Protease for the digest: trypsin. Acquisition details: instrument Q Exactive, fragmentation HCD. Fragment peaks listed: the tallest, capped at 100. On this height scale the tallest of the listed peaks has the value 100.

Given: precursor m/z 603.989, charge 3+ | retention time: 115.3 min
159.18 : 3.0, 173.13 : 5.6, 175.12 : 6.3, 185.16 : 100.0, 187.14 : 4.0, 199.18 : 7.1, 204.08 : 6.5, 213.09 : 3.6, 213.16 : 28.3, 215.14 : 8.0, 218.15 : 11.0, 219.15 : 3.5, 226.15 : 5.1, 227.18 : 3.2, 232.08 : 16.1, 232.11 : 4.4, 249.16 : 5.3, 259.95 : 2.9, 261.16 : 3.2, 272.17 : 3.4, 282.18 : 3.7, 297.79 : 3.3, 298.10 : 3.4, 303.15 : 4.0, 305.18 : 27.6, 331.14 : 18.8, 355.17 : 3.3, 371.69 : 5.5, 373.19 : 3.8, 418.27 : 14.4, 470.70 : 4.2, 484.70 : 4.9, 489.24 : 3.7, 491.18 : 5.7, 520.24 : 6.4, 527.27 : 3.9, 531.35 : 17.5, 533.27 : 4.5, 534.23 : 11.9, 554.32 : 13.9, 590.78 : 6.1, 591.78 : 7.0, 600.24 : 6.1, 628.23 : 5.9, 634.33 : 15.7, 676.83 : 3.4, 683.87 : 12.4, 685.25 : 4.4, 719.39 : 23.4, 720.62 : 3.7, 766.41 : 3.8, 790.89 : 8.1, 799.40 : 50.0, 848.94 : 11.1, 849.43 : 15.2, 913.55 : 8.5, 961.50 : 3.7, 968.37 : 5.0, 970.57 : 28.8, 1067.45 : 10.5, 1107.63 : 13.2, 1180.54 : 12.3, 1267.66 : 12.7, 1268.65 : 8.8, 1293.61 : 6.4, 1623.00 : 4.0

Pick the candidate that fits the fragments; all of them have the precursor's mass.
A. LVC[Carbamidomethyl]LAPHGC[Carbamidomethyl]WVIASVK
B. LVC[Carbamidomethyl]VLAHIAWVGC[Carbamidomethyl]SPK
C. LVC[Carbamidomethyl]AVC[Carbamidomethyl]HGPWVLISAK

C, LVC[Carbamidomethyl]AVC[Carbamidomethyl]HGPWVLISAK.

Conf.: 0.99
Identified fragments:
185.16 → a2
199.18 → int(LI-CO)
204.08 → int(C[Carbamidomethyl]A-CO)
213.16 → b2
218.15 → y2
227.18 → int(LI)
232.08 → int(C[Carbamidomethyl]A)
298.10 → int(C[Carbamidomethyl]H)
305.18 → y3
331.14 → int(VC[Carbamidomethyl]A)
373.19 → b3
418.27 → y4
491.18 → int(C[Carbamidomethyl]AVC[Carbamidomethyl])
531.35 → y5
533.27 → y14+++
554.32 → y10++
590.78 → b10++
634.33 → y11++
683.87 → y12++
719.39 → y13++
790.89 → y14-NH3++
799.40 → y14++
848.94 → y15++
849.43 → y15++ M+1
913.55 → y8
970.57 → y9
1107.63 → y10
1180.54 → b10
1267.66 → y11